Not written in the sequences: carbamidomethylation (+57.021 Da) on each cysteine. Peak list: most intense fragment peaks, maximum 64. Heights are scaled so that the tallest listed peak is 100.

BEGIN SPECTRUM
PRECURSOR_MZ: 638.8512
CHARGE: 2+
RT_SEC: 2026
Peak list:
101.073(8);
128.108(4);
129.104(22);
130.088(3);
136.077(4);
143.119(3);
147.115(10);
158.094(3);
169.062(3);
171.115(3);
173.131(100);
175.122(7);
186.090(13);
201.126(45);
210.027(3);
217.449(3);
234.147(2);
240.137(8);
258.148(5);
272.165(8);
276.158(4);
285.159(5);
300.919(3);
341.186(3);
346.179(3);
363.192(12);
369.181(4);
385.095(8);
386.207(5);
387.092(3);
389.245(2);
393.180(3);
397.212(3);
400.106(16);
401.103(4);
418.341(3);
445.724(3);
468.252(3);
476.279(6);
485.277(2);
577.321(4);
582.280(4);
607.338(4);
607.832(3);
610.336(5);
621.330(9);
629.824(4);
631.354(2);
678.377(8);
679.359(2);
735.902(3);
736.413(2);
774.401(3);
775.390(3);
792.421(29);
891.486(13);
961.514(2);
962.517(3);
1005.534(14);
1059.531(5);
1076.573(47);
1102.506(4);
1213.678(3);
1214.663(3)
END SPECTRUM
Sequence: AVTNVNTTISEK
Conf.: 75%
Alternatives: none in contention
Neutral mass: 1275.688 Da
Fragment ions: y1 = 147.115, y2 = 276.158, y3 = 363.192, y4 = 476.279, y5 = 577.321, y6 = 678.377, y7 = 792.421, y8 = 891.486, y9 = 1005.534, b2 = 171.115, b3 = 272.165, b4 = 386.207, b5 = 485.277, y1-H2O = 129.104, y1-NH3 = 130.088, y2-H2O = 258.148, y7-H2O = 774.401, y7-NH3 = 775.390, b4-NH3 = 369.181, b5-NH3 = 468.252, a2 = 143.119

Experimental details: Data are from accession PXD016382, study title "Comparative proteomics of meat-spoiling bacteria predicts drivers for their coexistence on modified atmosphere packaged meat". Experimental condition: material: bacterial cells; medium: meat simulation medium; time: exponential growth phase. Proteins were cut into peptides with trypsin. Which instrument and fragmentation? Q Exactive HF-X and HCD.